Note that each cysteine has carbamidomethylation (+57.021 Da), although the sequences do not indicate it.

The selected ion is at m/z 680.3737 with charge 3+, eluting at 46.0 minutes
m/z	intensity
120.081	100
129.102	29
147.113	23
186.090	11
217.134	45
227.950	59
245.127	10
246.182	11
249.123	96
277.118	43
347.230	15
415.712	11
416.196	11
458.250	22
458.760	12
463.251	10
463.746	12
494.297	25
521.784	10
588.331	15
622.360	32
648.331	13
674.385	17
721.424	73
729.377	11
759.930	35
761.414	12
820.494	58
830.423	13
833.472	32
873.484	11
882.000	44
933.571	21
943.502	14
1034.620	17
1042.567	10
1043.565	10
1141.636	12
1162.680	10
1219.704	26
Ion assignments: Imm-F = 120.081 | a2 = 249.123 | y6 = 721.424 | y7 = 820.494 | PF-CO internal = 217.134 | y16++ = 882.000 | b2 = 277.118 | y14++ = 759.930 | y5 = 622.360 | y15++ = 833.472 | y1-H2O = 129.102 | y11 = 1219.704 | y4 = 494.297 | y1 = 147.113 | y8 = 933.571 | y9 = 1034.620 | y3 = 347.230 | y16+++ = 588.331 | PFGN internal = 416.196 | y2 = 246.182 | y16-NH3++ = 873.484 | PF internal = 245.127 | y10 = 1162.680
Likeliest peptide: FEPFGNKGQTLVVQFTVK 99%
PTMs: none | Molecular formula: C96H147N23O26 | Calculated monoisotopic mass: 2038.0888 Da | Explained intensity: 75% | Cleavages seen: 14 of 17

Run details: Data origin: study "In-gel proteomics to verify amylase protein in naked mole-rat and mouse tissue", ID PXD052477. Organisms in this study: Mus musculus and Heterocephalus glaber. Recorded for this sample: extract: in-gel tryptic digest. Enzymatic digestion was performed using trypsin. Note that the data were acquired on Orbitrap Exploris 480 with HCD fragmentation.